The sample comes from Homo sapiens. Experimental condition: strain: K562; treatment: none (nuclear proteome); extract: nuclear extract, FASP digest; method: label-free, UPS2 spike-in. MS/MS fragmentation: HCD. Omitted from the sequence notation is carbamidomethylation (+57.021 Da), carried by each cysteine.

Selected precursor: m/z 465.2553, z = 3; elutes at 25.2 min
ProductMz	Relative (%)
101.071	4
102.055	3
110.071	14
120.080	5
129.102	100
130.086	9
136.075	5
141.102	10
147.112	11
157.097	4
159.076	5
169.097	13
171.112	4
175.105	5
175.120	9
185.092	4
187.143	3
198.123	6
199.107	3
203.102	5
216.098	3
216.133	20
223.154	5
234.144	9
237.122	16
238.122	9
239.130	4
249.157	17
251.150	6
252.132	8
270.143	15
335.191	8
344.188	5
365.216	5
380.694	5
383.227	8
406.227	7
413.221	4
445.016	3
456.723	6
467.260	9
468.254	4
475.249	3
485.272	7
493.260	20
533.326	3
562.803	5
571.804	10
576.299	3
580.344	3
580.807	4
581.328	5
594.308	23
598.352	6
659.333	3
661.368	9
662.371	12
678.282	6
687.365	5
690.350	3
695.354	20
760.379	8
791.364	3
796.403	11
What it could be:
1. SKPATLTTTSATSK (99%)
PTMs: none; Error: -1.4 ppm; Intensity explained: 58%; Backbone bonds with an ion: 11 of 13; Stretches of unproven order: S1-K2, A4-T5
Peaks accounted for: 129.10 = y1-H2O, 130.09 = y1-NH3, 147.11 = y1, 157.10 = b3^2, 198.12 = b2-H2O, 199.11 = b2-NH3, 216.13 = b2, 234.14 = y2, 252.13 = PAT-H2O internal, 270.14 = PAT internal, 335.19 = y3, 383.23 = PATL internal, 406.23 = y4, 467.26 = b5-H2O, 475.25 = y5-H2O, 485.27 = b5, 493.26 = y5, 571.80 = b12-H2O^2, 576.30 = y6-H2O, 580.34 = b6-H2O, 580.81 = b12^2, 581.33 = b6-NH3, 594.31 = y6, 598.35 = b6, 695.35 = y7, 796.40 = y8